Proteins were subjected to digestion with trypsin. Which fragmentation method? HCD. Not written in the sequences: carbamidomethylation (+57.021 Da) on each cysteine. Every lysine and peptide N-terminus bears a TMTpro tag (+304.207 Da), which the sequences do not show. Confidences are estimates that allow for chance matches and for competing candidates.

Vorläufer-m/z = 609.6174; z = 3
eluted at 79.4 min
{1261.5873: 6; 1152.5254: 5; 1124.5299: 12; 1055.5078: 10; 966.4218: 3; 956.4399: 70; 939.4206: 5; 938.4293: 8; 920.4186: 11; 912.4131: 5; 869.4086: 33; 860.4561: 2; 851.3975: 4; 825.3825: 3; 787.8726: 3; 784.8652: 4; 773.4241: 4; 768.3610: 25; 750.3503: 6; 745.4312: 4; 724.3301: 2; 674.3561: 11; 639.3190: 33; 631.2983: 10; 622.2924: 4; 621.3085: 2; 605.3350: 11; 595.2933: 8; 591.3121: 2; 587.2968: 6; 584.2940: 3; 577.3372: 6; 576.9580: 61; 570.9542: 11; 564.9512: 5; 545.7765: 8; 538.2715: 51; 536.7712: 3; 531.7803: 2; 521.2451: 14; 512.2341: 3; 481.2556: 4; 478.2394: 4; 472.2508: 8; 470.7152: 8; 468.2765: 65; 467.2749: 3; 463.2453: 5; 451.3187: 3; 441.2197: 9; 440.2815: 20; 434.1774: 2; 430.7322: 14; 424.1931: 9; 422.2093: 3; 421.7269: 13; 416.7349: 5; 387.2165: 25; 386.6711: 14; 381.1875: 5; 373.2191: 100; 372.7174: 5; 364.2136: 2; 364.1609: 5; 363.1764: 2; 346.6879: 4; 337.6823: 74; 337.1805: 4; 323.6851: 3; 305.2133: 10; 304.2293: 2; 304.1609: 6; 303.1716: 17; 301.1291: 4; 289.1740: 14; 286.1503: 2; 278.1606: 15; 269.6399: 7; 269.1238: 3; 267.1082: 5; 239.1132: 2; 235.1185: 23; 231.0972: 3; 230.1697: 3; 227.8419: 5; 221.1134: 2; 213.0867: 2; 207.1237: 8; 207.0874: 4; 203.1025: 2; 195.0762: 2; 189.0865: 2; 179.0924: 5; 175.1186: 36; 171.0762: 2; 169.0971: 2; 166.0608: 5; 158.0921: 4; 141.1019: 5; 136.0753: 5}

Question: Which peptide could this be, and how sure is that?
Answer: YHS[Phospho]VSTETPHER
Confidence in the match: confident

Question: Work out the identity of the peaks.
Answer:
175.1186  y1+
304.1609  y2+
441.2197  y3+
221.1134  y3++
538.2715  y4+
269.6399  y4++
639.3190  y5+
768.3610  y6+
869.4086  y7+
956.4399  y8+
1055.5078  y9+
468.2765  b1+
605.3350  b2+
303.1716  b2++
386.6711  b3++
158.0921  y1-NH3+
286.1503  y2-H2O+
424.1931  y3-NH3+
521.2451  y4-NH3+
621.3085  y5-H2O+
622.2924  y5-NH3+
750.3503  y6-H2O+
851.3975  y7-H2O+
938.4293  y8-H2O+
939.4206  y8-NH3+
1124.5299  y10-H3PO4+
1261.5873  y11-H3PO4+
631.2983  y11-H3PO4++
674.3561  b3-H3PO4+
337.6823  b3-H3PO4++
773.4241  b4-H3PO4+
387.2165  b4-H3PO4++
860.4561  b5-H3PO4+
430.7322  b5-H3PO4++
470.7152  b5-H2O++
481.2556  b6-H3PO4++
545.7765  b7-H3PO4++
440.2815  a1+
577.3372  a2+
576.9580  prec-H3PO4+++
171.0762  int. ST-H2O
189.0865  int. ST
203.1025  int. TE-CO
207.1237  int. PH-CO
213.0867  int. TE-H2O
231.0972  int. TE
235.1185  int. PH
239.1132  int. HE-CO
267.1082  int. HE
364.1609  int. PHE
136.0753  Y immonium
305.2133  whole tag

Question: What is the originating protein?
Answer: TBC1 domain family member 1 (TBC1D1, Q86TI0), residues 625 to 636.

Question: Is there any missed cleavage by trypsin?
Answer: Missed sites: 0.

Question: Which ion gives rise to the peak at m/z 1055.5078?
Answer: The annotation at m/z 1055.5078 is y9+, which stands for the last 9 residues (VSTETPHER), charge 1+.